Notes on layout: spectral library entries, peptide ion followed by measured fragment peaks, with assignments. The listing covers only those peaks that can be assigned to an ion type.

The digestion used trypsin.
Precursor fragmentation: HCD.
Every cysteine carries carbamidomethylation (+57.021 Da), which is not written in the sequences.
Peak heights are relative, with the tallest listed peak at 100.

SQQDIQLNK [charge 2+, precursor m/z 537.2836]
101.071	32	imm Q
129.102	95	y1-18
130.086	34	y1-17
147.113	64	y1
199.071	32	b2-17
216.098	100	b2
261.155	49	y2
357.175	28	internal-QDI
374.242	31	y3
421.231	37	y7-17^2
485.264	19	y4-17
502.304	27	y4
615.378	29	y5
730.411	49	y6
841.440	54	y7-17
858.469	81	y7
969.495	19	y8-17
Assignment confidence: 0.99